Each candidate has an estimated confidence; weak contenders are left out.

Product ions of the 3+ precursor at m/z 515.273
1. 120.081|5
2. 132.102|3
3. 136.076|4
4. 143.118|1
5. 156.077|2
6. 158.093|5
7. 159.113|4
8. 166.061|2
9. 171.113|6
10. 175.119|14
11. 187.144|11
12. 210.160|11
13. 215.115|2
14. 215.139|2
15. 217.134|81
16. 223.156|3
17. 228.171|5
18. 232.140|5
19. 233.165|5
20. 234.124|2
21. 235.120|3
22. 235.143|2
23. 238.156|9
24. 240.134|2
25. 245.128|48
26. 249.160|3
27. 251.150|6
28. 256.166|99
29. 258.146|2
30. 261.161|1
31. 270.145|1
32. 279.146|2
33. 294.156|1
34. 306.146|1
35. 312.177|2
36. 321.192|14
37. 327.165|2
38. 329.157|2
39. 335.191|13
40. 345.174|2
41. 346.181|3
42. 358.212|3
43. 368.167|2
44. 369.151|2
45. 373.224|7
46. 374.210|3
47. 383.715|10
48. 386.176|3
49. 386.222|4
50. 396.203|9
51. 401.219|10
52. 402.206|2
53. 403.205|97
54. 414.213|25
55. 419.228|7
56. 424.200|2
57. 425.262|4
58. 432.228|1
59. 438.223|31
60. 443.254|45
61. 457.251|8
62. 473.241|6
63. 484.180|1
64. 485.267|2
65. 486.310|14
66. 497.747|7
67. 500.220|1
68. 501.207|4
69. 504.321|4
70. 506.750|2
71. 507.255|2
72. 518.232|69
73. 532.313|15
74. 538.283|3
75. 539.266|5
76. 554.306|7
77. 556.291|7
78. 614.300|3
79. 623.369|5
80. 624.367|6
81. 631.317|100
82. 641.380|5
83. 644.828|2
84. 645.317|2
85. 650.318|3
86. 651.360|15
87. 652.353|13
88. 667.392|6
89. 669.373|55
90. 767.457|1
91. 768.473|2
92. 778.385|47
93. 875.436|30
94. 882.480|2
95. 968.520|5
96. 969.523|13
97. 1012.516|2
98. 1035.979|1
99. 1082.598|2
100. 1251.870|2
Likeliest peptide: [Carbamyl]-LVYIHPFIDGNGR, probability 99%
Modifications: carbamylation on the N-terminus; Calculated mass: 1542.7943 Da; Species: Homo sapiens; Order not shown by the fragments: L1-V2
Annotation: 120.081: immonium F, 136.076: immonium Y, 158.093: y1-17, 175.119: y1, 215.115: y2-17, 217.134: int PF-28, 223.156: int IH-28, 228.171: a2, 232.140: y2, 233.165: int FI-28, 235.120: int HP, 238.156: b2-18, 245.128: int PF, 251.150: int IH, 256.166: b2, 261.161: int FI, 329.157: y3-17, 335.191: b5^2, 346.181: y3, 358.212: int PFI, 383.715: b6^2, 386.176: y4-17, 401.219: b3-18, 403.205: y4, 414.213: int YIH, 419.228: b3, 438.223: y8^2, 457.251: b7^2, 473.241: int PFID, 497.747: y9-18^2, 500.220: y5-18, 501.207: y5-17, 504.321: a4, 506.750: y9^2, 518.232: y5, 532.313: b4, 631.317: y6, 641.380: a5, 644.828: y11^2, 651.360: b5-18, 669.373: b5, 778.385: y7, 875.436: y8

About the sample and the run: Sample origin: Homo sapiens. Experimental condition: method: LC-MS/MS Q Exactive. The sample was digested using trypsin. Method used for fragmentation: HCD.